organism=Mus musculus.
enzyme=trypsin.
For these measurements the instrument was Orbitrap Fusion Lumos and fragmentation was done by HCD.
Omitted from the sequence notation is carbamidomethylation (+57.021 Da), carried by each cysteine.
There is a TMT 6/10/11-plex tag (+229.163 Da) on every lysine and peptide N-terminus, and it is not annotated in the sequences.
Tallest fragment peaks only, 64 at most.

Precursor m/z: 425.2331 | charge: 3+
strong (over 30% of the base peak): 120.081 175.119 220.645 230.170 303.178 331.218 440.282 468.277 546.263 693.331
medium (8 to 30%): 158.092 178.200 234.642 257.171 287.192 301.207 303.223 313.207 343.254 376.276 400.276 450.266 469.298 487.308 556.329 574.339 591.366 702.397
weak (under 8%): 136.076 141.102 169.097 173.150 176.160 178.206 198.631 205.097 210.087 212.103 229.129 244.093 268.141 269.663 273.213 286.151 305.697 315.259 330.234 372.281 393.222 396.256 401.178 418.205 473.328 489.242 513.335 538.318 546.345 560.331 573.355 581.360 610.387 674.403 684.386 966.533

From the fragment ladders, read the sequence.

The precursor ion at m/z 425.2331 carries charge 3+, so its neutral mass is 1272.677 Da.

y ladder from the C-terminus, baseline water + proton = 19.018:
y1 175.119: +156.101 = R
y? 303.178: +128.059 = possibly Q, or A + G
y? 418.205: +115.027 = D
y? 489.242: +71.037 = A
y? 546.263: +57.021 = G
y? 693.331: +147.068 = F
From the last y ion to the intact peptide (MH+): 580.35 = a stretch of undetermined residues

Reading the b ions from the N-terminus, with a proton (1.007) as the start:
b1 331.218: +330.211 = T with the terminal +229.16
b2 468.277: +137.059 = H
b3 581.360: +113.083 = L/I

Together the steps give THLFGAD[gap 128.059]R, with each open stretch written as its mass. Any L could be I.

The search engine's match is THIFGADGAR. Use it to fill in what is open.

The gap of 128.059 is GA, calculated 128.059.
Its calculated mass is 1272.678 Da, and the precursor gives 1272.677.

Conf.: high
Matched peaks: 120.08 imm(F) | 158.09 y1-NH3 | 175.12 y1 | 205.10 FG internal | 229.13 y2-NH3 | 230.17 intact tag | 234.64 b2²⁺ | 244.09 GAD internal | 286.15 y3-NH3 | 303.18 y3 | 303.22 a1 | 331.22 b1 | 401.18 y4-NH3 | 418.21 y4 | 440.28 a2 | 450.27 b2-H2O | 468.28 b2 | 489.24 y5 | 546.26 y6 | 581.36 b3 | 693.33 y7